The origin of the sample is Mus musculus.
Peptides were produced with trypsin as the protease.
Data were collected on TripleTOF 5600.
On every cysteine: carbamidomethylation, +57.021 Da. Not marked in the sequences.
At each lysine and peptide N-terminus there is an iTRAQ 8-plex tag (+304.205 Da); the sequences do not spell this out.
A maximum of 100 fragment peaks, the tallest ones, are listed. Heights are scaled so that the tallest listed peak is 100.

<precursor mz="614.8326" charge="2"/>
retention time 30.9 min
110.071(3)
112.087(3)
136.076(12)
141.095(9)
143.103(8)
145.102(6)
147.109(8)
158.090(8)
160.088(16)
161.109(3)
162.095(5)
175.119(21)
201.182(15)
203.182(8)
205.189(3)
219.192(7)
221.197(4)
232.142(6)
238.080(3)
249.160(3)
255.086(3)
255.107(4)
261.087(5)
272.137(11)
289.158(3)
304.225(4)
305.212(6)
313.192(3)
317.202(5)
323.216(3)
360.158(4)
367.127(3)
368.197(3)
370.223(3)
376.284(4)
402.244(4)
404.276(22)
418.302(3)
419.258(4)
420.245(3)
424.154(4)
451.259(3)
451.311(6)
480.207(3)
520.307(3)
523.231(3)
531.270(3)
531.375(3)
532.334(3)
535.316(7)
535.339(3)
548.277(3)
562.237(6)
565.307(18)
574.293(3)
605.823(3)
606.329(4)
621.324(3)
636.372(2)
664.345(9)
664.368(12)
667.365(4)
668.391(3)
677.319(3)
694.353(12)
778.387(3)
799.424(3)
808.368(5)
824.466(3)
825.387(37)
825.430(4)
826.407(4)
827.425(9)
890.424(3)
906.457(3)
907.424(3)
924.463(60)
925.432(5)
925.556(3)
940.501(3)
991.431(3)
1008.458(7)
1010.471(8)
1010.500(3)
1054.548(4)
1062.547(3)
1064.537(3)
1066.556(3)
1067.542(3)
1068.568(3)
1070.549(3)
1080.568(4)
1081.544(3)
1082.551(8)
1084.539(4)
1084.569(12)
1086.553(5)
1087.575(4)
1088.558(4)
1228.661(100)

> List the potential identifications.
VMEYINR, 99%

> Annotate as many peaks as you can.
y1: 175.119
y2: 289.158
y3: 402.244
y4: 565.307
y5: 694.353
y6: 825.387
b1: 404.276
b2: 535.316
b3: 664.368
b4: 827.425
b5: 940.501
b6: 1054.548
y1-NH3: 158.090
y2-NH3: 272.137
y4-NH3: 548.277
y5-NH3: 677.319
y6-NH3: 808.368
a1: 376.284
a3: 636.372
a4: 799.424
parent-H2O(2+): 605.823
parent-NH3(2+): 606.329
parent: 1228.661
int. MEY: 424.154
Imm-R-NH3: 112.087
Imm-Y: 136.076
tag ion: 305.212

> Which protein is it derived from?
Clathrin heavy chain 1 (Cltc, Q68FD5), residues 1040 to 1046; it is shared, with other genes numbering 1.